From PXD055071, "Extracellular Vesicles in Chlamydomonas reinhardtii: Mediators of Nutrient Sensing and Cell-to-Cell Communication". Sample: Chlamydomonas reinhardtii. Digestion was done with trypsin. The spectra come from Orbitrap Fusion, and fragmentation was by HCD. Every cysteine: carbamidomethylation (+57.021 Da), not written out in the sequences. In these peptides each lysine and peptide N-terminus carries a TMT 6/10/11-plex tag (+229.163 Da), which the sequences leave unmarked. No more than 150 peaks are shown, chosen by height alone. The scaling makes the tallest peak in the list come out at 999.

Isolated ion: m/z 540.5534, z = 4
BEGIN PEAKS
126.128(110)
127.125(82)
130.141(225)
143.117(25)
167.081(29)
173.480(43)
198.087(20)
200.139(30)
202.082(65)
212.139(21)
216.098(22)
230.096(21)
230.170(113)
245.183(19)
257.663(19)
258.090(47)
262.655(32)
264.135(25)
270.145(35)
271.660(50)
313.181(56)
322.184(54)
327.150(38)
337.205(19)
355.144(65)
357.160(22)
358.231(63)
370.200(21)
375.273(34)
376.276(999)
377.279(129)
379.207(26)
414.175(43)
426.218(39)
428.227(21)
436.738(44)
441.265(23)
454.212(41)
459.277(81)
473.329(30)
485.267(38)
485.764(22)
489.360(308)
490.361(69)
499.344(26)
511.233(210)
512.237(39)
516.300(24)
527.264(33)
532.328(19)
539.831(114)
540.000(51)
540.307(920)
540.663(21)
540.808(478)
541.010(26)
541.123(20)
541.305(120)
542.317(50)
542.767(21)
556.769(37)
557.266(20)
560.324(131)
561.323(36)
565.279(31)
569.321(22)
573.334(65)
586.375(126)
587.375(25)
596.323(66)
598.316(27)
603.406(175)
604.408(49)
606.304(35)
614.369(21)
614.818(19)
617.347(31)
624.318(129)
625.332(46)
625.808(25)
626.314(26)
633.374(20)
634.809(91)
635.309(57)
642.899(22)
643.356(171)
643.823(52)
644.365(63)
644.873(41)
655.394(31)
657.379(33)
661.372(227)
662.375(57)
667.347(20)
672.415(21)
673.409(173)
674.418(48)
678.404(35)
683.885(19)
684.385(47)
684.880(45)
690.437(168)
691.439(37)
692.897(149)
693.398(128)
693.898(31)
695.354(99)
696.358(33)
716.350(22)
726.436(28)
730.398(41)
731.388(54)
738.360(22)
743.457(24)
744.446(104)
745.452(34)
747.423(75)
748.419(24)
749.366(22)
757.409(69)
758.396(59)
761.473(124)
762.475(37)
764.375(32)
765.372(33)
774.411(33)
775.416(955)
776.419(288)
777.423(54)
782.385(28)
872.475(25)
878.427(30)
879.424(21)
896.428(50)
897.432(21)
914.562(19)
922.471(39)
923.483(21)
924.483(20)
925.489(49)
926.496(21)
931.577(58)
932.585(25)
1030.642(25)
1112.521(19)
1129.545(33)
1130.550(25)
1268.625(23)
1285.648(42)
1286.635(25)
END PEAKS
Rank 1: QTTTNPPCVGIASNIK (confident)
Elemental formula: C87[13C]8H161N23[15N]2O29S
Precursor mass error: +1.1 ppm
Intensity explained: 63%
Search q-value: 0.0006
Cleavage: one end was not made by the enzyme
Order not shown by the fragments: P7-C8
Identified fragments: 376.276 y1; 489.360 y2; 245.183 y2^2+; 603.406 y3; 690.437 y4; 761.473 y5; 931.577 y7; 1030.642 y8; 692.897 y11^2+; 358.231 b1; 459.277 b2; 560.324 b3; 661.372 b4; 775.416 b5; 872.475 b6; 1129.545 b8; 1285.648 b10; 586.375 y3-NH3; 673.409 y4-NH3; 337.205 y4-NH3^2+; 743.457 y5-H2O; 744.446 y5-NH3; 914.562 y7-NH3; 683.885 y11-H2O^2+; 684.385 y11-NH3^2+; 441.265 b2-H2O; 542.317 b3-H2O; 643.356 b4-H2O; 757.409 b5-H2O; 758.396 b5-NH3; 1112.521 b8-NH3; 1268.625 b10-NH3; 532.328 a3; 633.374 a4; 747.423 a5; 198.087 int(TN-H2O); 202.082 int(SN); 216.098 int(TN); 230.096 int(PC-CO); 258.090 int(PC); 355.144 int(PPC); 357.160 int(PCV); 454.212 int(PPCV); 511.233 int(PPCVG); 527.264 int(PCVGI); 624.318 int(PPCVGI); 230.170 cleaved tag; 126.128 reporter; 127.125 reporter; 130.141 reporter; 377.279 y1 isotope; 490.361 y2 isotope; 512.237 int(PPCVG) isotope; 561.323 b3 isotope; 587.375 y3-NH3 isotope; 604.408 y3 isotope; 644.365 b4-H2O isotope; 662.375 b4 isotope; 674.418 y4-NH3 isotope; 684.880 y11-NH3^2+ isotope; 691.439 y4 isotope; 693.398 y11^2+ isotope; 693.898 y11^2+ 2nd isotope; 745.452 y5-NH3 isotope; 762.475 y5 isotope; 776.419 b5 isotope; 777.423 b5 2nd isotope; 932.585 y7 isotope; 1130.550 b8 isotope